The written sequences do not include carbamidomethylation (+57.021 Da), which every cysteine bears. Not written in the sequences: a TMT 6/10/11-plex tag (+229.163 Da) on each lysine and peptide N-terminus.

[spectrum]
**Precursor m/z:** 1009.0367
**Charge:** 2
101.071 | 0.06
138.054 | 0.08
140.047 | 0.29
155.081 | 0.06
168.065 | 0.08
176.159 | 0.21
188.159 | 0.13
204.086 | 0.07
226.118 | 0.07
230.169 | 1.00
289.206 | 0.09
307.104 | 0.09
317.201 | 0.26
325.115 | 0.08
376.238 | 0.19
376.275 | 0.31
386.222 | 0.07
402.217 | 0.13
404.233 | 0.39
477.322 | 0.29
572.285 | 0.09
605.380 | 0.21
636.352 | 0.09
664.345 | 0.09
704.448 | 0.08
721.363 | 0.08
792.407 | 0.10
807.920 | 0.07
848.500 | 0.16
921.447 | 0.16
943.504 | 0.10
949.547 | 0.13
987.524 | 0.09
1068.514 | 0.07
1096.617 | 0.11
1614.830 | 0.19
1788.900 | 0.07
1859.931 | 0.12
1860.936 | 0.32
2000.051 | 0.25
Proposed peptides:
- SSPYGAEFTGSVQTK (99%)
Mods: only the fixed ones
Molecular formula: C84[13C]8H143N19[15N]2O29
Precursor mass error: +0.9 ppm
Matched intensity: 60%
Bond coverage: 12 of 14
Source protein: Gamma-sarcoglycan (NEMVEDRAFT_v1g246044, A7SLK0)
Position in protein: 167-181
Organism: Nematostella vectensis
Cleavage: one end was not made by the enzyme
Residues whose order the peaks leave open: P3-Y4, G10-S11
Assignments: 101.071 is Q immonium | 230.169 is cleaved tag | 289.206 is a(1) | 317.201 is b(1) | 376.238 is a(2) | 376.275 is y(1) | 386.222 is b(2)-H2O | 404.233 is b(2) | 477.322 is y(2) | 605.380 is y(3) | 636.352 is a(4) | 664.345 is b(4) | 704.448 is y(4) | 721.363 is b(5) | 792.407 is b(6) | 848.500 is y(6) | 921.447 is b(7) | 949.547 is y(7) | 1068.514 is b(8) | 1096.617 is y(8)

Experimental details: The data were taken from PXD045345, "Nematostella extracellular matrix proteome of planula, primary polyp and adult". The specimen is from Nematostella vectensis. Enzyme used for proteolysis: trypsin. Measured on Q Exactive.